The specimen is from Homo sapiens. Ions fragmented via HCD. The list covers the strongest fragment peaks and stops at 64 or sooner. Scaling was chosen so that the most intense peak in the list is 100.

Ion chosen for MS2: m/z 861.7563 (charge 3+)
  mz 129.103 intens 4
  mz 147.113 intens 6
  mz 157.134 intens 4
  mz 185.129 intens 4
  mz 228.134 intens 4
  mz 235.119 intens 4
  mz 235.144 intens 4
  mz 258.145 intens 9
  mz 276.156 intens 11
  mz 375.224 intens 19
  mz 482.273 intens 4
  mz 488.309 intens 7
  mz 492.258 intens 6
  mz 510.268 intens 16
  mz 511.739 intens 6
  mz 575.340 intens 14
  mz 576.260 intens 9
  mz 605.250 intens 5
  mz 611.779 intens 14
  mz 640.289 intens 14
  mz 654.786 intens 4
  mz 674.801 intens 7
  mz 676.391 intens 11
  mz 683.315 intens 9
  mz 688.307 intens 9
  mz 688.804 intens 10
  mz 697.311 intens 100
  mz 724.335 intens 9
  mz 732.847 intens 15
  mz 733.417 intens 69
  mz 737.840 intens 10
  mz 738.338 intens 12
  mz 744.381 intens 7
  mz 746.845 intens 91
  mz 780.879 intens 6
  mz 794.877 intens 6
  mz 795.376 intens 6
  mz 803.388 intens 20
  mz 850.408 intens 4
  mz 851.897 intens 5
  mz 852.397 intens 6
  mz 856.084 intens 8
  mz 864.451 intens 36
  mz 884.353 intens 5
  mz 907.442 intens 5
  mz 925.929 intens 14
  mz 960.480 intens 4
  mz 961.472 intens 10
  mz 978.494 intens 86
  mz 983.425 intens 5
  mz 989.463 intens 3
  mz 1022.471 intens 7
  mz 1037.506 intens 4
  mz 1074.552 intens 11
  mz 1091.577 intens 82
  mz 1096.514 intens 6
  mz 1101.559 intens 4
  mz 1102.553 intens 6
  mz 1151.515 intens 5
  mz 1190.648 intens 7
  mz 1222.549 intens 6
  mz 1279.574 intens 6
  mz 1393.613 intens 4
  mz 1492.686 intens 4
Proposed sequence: LATSHPHYDEAGNVLNMGTSIVEK (0.99)
Elemental formula: C111H175N31O38S; Theoretical neutral mass: 2582.2435 Da; Precursor error: +1.4 ppm; Backbone bonds with an ion: 19 of 23; Source protein: Beta,beta-carotene 15,15'-dioxygenase (BCO1, Q9HAY6); Neutral mass: 2582.247 Da; Residues the ladder does not order: L1-A2, T3-H5, P6-H7
Fragment ions:
  mz 129.103 intens 4 = y1-H2O
  mz 147.113 intens 6 = y1
  mz 157.134 intens 4 = a2
  mz 185.129 intens 4 = b2
  mz 228.134 intens 4 = int. LN
  mz 235.119 intens 4 = int. HP
  mz 235.144 intens 4 = n/a
  mz 258.145 intens 9 = y2-H2O
  mz 276.156 intens 11 = y2
  mz 375.224 intens 19 = y3
  mz 482.273 intens 4 = a5
  mz 488.309 intens 7 = y4
  mz 492.258 intens 6 = b5-H2O
  mz 510.268 intens 16 = b5
  mz 511.739 intens 6 = b9^2
  mz 575.340 intens 14 = y5
  mz 576.260 intens 9 = b10^2
  mz 605.250 intens 5 = n/a
  mz 611.779 intens 14 = b11^2
  mz 640.289 intens 14 = b12^2
  mz 654.786 intens 4 = n/a
  mz 674.801 intens 7 = n/a
  mz 676.391 intens 11 = y6
  mz 683.315 intens 9 = n/a
  mz 688.307 intens 9 = b13-H2O^2
  mz 688.804 intens 10 = b13-NH3^2
  mz 697.311 intens 100 = b13^2
  mz 724.335 intens 9 = n/a
  mz 732.847 intens 15 = n/a
  mz 733.417 intens 69 = n/a
  mz 737.840 intens 10 = b14-H2O^2
  mz 738.338 intens 12 = b14-NH3^2
  mz 744.381 intens 7 = b7
  mz 746.845 intens 91 = b14^2
  mz 780.879 intens 6 = n/a
  mz 794.877 intens 6 = b15-NH3^2
  mz 795.376 intens 6 = b15-NH3^2+i
  mz 803.388 intens 20 = b15^2
  mz 850.408 intens 4 = n/a
  mz 851.897 intens 5 = b16-NH3^2
  mz 852.397 intens 6 = b16-NH3^2+i
  mz 856.084 intens 8 = p-NH3^3
  mz 864.451 intens 36 = y8
  mz 884.353 intens 5 = n/a
  mz 907.442 intens 5 = b8
  mz 925.929 intens 14 = b17^2
  mz 960.480 intens 4 = y9-H2O
  mz 961.472 intens 10 = y9-NH3
  mz 978.494 intens 86 = y9
  mz 983.425 intens 5 = n/a
  mz 989.463 intens 3 = n/a
  mz 1022.471 intens 7 = b9
  mz 1037.506 intens 4 = y19^2
  mz 1074.552 intens 11 = y10-NH3
  mz 1091.577 intens 82 = y10
  mz 1096.514 intens 6 = b21-NH3^2
  mz 1101.559 intens 4 = n/a
  mz 1102.553 intens 6 = n/a
  mz 1151.515 intens 5 = b10
  mz 1190.648 intens 7 = y11
  mz 1222.549 intens 6 = b11
  mz 1279.574 intens 6 = b12
  mz 1393.613 intens 4 = b13
  mz 1492.686 intens 4 = b14